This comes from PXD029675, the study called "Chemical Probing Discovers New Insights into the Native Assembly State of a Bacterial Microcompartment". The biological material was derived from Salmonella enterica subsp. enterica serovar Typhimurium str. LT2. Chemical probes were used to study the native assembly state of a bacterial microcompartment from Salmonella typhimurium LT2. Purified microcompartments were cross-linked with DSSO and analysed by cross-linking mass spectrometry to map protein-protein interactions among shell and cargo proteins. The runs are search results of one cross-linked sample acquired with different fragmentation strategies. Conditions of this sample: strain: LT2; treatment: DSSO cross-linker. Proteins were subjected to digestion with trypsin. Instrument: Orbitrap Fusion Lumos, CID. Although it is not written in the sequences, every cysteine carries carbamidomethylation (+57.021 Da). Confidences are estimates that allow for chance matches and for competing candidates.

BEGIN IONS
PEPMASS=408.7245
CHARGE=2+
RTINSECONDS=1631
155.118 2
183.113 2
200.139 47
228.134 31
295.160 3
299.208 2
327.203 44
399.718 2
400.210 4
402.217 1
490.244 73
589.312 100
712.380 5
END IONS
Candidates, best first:
  NIVPM(ox)AR - 90%
Modified residues: oxidation on M5; Precursor mass error: +2.6 ppm; Intensity explained: 97%; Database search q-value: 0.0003
Identified fragments: {"y4": 490.244, "y5": 589.312, "y5 2+": 295.160, "b2": 228.134, "b3": 327.203, "a2": 200.139, "a3": 299.208, "precursor-H2O 2+": 399.718, "precursor-NH3 2+": 400.210}